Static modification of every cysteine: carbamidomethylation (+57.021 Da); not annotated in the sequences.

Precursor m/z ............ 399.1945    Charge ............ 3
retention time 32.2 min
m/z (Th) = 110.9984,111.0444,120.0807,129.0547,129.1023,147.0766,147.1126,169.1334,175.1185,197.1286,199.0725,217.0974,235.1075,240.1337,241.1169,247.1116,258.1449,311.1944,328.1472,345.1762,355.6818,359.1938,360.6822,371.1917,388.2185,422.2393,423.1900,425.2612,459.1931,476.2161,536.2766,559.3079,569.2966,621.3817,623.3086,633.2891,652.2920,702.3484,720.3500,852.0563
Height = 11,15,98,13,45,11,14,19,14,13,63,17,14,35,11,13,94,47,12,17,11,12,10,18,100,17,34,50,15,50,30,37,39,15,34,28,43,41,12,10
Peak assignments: 147.11 [y1 +K], 423.19 [y3 +M[Oxidation]E], 536.28 [y4 +L], 623.31 [y5 +S], 720.35 [y6 +P], 360.68 [y6++], 258.14 [b2 +KE], 345.18 [b3 +S], 476.22 [b4 +M], 129.10 [y1-H2O], 359.19 [y3-CH4SO], 559.31 [y5-CH4SO], 702.35 [y6-H2O], 240.13 [b2-H2O], 241.12 [b2-NH3], 328.15 [b3-NH3], 459.19 [b4-NH3]
Potential peptides:
1. KESMPSLM[Oxidation]EK: 99%
Mods: oxidation on M8; Calculated monoisotopic mass: 1194.5624 Da; Precursor error: -0.6 ppm; Bonds covered: 7 of 9; From protein: GTP-binding protein Rit2 (RIT2, Q99578); Protein's organism: Homo sapiens; Neutral mass: 1194.562 Da; Order not shown by the fragments: K1-E2, M8-E9

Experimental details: Taxon: Homo sapiens. Digestion protease: trypsin. The technique used to fragment the peptides was HCD.